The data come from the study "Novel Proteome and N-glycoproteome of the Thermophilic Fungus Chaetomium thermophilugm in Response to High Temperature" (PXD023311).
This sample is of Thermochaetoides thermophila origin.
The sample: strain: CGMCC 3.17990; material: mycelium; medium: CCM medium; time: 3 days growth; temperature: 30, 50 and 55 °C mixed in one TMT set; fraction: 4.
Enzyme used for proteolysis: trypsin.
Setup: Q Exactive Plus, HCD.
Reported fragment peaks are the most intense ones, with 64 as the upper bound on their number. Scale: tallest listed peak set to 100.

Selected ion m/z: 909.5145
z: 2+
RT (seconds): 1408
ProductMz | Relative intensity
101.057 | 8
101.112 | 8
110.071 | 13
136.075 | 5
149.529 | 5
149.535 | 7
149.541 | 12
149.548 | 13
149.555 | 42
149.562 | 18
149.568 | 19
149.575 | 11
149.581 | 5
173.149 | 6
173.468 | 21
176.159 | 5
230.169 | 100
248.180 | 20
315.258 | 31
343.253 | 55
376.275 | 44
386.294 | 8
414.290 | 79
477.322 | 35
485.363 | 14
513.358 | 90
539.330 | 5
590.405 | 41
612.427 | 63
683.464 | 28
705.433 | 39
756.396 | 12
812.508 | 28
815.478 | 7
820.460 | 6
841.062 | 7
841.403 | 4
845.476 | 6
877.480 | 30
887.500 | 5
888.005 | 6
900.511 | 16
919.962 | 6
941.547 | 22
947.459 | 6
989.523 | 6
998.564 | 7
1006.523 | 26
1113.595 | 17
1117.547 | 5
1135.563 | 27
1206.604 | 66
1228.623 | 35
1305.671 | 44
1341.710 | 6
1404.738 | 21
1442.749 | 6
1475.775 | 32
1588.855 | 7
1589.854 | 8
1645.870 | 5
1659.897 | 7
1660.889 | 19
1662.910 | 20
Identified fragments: 376.275 is y1 +K(+229.16), 477.322 is y2 +T, 590.405 is y3 +I, 705.433 is y4 +D, 820.460 is y5 +D, 877.480 is y6 +G, 1006.523 is y7 +E, 1135.563 is y8 +E, 1206.604 is y9 +A, 1305.671 is y10 +V, 1404.738 is y11 +V, 1475.775 is y12 +A, 343.253 is b1 +(+229.16)-I, 414.290 is b2 +A, 513.358 is b3 +V, 612.427 is b4 +V, 683.464 is b5 +A, 812.508 is b6 +E, 941.547 is b7 +E, 998.564 is b8 +G, 1113.595 is b9 +D, 1228.623 is b10 +D, 1341.710 is b11 +I, 1442.749 is b12 +T, 1117.547 is y8-H2O, 315.258 is a1, 386.294 is a2, 485.363 is a3, 900.511 is prec-H2O 2+, 230.169 is intact tag
Best match: (+229.16)-IAVVAEEGDDITK(+229.16) (99%)
Elemental formula: C74[13C]8H138N16[15N]2O27 | Calculated mass: 1817.0188 Da | Matched intensity: 74% | Backbone bonds with an ion: 12 of 12 | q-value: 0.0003 | From protein: Pyruvate dehydrogenase complex protein X component, mitochondrial (CTHT_0025050, G0S5Q0) | Neutral mass: 1817.014 Da